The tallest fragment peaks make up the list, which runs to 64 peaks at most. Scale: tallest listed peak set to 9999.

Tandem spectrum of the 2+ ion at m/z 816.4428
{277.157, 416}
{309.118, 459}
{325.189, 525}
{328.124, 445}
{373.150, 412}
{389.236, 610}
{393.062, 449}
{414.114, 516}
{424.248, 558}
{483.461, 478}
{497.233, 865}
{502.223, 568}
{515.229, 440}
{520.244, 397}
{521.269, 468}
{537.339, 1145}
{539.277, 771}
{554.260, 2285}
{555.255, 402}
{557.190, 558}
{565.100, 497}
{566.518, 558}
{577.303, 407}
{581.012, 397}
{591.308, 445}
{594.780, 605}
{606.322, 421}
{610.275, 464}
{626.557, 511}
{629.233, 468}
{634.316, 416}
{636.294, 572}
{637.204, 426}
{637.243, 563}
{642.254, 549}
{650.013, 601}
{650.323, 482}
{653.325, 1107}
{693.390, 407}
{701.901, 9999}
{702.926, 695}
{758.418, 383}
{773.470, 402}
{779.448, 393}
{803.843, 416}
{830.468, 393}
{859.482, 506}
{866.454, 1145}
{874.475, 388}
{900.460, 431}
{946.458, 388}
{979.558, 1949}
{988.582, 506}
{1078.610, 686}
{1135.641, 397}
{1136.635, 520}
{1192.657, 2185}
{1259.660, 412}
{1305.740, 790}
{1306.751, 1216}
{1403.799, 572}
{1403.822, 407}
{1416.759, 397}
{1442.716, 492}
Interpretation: [Carbamidomethyl]-GDPLGGVISNYLLEK
Certainty: 70%
Other contenders: none in contention
Peak assignments: YL internal = 277.157, b3-H2O = 309.118, PLGG internal = 325.189, y3 = 389.236, b5 = 497.233, PLGGVI internal = 537.339, b6 = 554.260, b7 = 653.325, y13-NH3^2+ = 693.390, y13^2+ = 701.901, y7 = 866.454, y8 = 979.558, y9 = 1078.610, y10 = 1135.641, y10 M+1 = 1136.635, y11 = 1192.657, y12 = 1305.740, y12 M+1 = 1306.751

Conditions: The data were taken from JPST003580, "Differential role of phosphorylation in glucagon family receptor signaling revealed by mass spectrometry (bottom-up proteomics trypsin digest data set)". Taxon: Homo sapiens. Sample details: strain: FreeStyle 293-F; material: cells; treatment: glucagon (1-29); dose: 1 µM; time: 10 min. The enzyme used for digestion was trypsin.